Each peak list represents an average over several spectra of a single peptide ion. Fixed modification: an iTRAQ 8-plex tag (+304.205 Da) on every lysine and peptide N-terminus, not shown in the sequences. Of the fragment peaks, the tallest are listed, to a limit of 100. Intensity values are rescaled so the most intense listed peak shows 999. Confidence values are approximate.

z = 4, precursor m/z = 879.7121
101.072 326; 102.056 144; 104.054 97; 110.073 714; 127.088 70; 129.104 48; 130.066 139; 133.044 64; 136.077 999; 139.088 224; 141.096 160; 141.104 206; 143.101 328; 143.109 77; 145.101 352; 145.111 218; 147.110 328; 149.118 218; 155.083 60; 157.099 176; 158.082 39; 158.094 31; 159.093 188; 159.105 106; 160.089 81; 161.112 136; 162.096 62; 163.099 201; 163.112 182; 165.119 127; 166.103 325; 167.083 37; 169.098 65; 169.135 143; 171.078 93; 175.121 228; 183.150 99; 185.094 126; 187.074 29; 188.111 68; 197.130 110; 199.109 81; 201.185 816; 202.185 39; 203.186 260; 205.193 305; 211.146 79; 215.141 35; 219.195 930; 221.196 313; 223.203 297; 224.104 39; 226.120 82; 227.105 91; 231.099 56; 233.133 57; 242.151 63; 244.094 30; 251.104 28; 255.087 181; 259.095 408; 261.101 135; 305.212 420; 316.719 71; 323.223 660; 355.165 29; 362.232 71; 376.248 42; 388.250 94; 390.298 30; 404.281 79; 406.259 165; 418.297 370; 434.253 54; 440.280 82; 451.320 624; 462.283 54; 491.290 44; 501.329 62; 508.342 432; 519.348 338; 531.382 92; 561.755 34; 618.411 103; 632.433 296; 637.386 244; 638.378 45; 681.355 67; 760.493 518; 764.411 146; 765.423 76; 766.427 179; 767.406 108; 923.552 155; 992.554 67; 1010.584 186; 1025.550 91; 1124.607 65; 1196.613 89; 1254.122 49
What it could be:
#1 TLLQYSPSSTNSQPWHFIVASTEEGK (confident, 99%)
Formula: C144[13C]14H243N39[15N]2O49
Explained intensity: 35%
Backbone bonds with an ion: 12 of 25
Protein: Oxygen-insensitive NAD(P)H nitroreductase (nfsB, P38489)
Explained peaks: 101.07 Imm-Q, 102.06 Imm-E, 110.07 Imm-H, 136.08 Imm-Y, 159.09 Imm-W, 305.21 cleaved tag, 406.26 b1, 451.32 y1, 501.33 b2-H2O, 508.34 y2, 519.35 b2, 632.43 b3, 637.39 y3, 681.36 int. PWHFI, 760.49 b4, 766.43 y4, 923.55 b5, 1010.58 b6, 1025.55 y7, 1124.61 y8, 1196.61 b18(2+)

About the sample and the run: Sample: Escherichia coli. Spectra were acquired by HCD fragmentation.